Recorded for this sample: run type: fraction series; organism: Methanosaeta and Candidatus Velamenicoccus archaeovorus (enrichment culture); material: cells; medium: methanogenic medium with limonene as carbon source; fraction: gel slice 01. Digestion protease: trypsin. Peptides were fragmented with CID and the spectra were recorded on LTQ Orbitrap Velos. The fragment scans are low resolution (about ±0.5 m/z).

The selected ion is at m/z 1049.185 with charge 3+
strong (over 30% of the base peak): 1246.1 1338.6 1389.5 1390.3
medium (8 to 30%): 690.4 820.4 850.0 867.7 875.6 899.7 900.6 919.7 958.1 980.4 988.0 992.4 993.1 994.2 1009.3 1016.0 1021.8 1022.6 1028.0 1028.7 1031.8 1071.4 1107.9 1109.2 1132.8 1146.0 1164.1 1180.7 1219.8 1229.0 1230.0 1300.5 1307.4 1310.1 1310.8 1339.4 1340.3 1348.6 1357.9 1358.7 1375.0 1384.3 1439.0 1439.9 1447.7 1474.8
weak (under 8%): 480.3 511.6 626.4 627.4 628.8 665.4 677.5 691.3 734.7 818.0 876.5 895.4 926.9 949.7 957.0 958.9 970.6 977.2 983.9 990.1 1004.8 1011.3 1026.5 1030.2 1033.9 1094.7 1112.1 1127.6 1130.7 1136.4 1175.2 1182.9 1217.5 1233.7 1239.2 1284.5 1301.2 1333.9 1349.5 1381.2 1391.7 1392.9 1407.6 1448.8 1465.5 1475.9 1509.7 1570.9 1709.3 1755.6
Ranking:
1. TPAVTGEYLETADVKFDQSAFGQPIVSM[Oxidation]K (very high, 99%)
Elemental formula: C140H217N33O47S
Theoretical neutral mass: 3144.5325 Da
Explained intensity: 40%
Cleavages seen: 18 of 28
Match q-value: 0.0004
Order not shown by the fragments: T1-A3, E10-T11, F16-D17, S19-A20, G22-Q23, P24-I25, V26-K29
Fragment matches:
| m/z | ion |
|---|---|
| 480.3 | y4 |
| 690.4 | y6 |
| 691.3 | y6+i |
| 850.0 | y15(2+) |
| 875.6 | y8 |
| 876.5 | y8+i |
| 899.7 | y16(2+) |
| 919.7 | b17(2+) |
| 957.0 | y17(2+) |
| 992.4 | y18(2+) |
| 1022.6 | y9 |
| 1107.9 | y20(2+) |
| 1136.4 | b21(2+) |
| 1164.1 | y21(2+) |
| 1180.7 | y11 |
| 1219.8 | b23-H2O(2+) |
| 1229.0 | b23(2+) |
| 1233.7 | b12 |
| 1246.1 | y22(2+) |
| 1310.1 | y23(2+) |
| 1333.9 | b25(2+) |
| 1338.6 | y24(2+) |
| 1348.6 | b13 |
| 1349.5 | b13+i |
| 1389.5 | y25(2+) |
| 1439.0 | y26(2+) |
| 1447.7 | b14 |
| 1448.8 | b14+i |
| 1570.9 | y14 |